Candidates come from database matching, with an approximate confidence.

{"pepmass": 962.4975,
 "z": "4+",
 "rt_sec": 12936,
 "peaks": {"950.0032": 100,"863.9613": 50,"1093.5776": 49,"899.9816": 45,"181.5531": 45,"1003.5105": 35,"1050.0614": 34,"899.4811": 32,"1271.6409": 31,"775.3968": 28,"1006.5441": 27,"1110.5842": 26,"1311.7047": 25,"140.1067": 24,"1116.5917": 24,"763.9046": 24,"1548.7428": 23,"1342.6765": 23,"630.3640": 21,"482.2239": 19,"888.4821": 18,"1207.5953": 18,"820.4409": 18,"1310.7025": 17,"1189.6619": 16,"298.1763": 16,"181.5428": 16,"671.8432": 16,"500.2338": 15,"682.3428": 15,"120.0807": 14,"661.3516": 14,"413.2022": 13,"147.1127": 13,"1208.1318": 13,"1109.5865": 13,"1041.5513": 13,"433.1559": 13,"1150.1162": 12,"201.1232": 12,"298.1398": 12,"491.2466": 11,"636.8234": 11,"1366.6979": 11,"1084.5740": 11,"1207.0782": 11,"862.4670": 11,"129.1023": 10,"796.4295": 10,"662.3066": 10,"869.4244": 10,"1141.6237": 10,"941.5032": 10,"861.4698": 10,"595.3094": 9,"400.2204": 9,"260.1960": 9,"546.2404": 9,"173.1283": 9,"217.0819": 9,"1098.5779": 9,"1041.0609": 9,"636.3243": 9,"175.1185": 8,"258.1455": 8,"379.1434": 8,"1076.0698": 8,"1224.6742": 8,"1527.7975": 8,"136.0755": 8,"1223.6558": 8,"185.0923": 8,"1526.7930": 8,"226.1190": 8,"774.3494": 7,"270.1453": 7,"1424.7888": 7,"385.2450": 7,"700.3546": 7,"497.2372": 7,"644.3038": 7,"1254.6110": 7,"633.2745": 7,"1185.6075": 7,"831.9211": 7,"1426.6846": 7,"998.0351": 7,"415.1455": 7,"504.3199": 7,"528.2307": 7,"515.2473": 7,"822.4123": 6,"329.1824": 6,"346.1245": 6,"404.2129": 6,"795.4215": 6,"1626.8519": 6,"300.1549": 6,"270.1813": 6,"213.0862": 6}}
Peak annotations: 147.1127 = y1, 260.1960 = y2, 630.3640 = y5, 1271.6409 = y11, 636.3243 = y11^2, 1342.6765 = y12, 671.8432 = y12^2, 1526.7930 = y13, 763.9046 = y13^2, 820.4409 = y14^2, 863.9613 = y15^2, 899.4811 = y16^2, 950.0032 = y17^2, 1006.5441 = y18^2, 1050.0614 = y19^2, 1093.5776 = y20^2, 1150.1162 = y21^2, 258.1455 = b3, 329.1824 = b4, 400.2204 = b5, 515.2473 = b6, 775.3968 = b8, 888.4821 = b9, 1003.5105 = b10, 1116.5917 = b11, 1548.7428 = b15, 129.1023 = y1-18, 1254.6110 = y11-17, 998.0351 = y18-17^2, 1041.0609 = y19-18^2, 1041.5513 = y19-17^2, 1084.5740 = y20-18^2, 1527.7975 = y28-18^2, 497.2372 = b6-18, 644.3038 = b7-18, 1098.5779 = b11-18, 1185.6075 = b12-18, 173.1283 = internal-IS-28, 185.0923 = internal-PS, 201.1232 = internal-IS, 217.0819 = internal-SE, 346.1245 = internal-ETD, 385.2450 = internal-SIK(+56.03), 433.1559 = internal-SETD, 120.0807 = immonium F, 636.8234 = y11^2+i, 899.9816 = y16^2+i
Proposed peptides:
#1 LGSAADFLLDISETDLSSLTASIK(+56.03)APSGRDEPC(+57.02)LLK [90%]
Calculated mass: 3845.9609 Da
Precursor error: +0.0 ppm
Intensity explained: 59%
Cleavages seen: 22 of 35
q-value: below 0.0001
Source protein: Filamin-B (FLNB, O75369)
Species: Homo sapiens
Neutral mass: 3845.961 Da

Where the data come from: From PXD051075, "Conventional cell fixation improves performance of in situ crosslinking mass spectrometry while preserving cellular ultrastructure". Species listed for the study: Escherichia coli and Homo sapiens. Recorded for this sample: strain: A549; material: cells; treatment: no fixation; dose: 1 mM labeling reagent; time: 30 min labeling; medium: Ham's F-12K with 10% FBS. Proteins were digested with trypsin. Instrument and fragmentation method: Orbitrap Eclipse, HCD.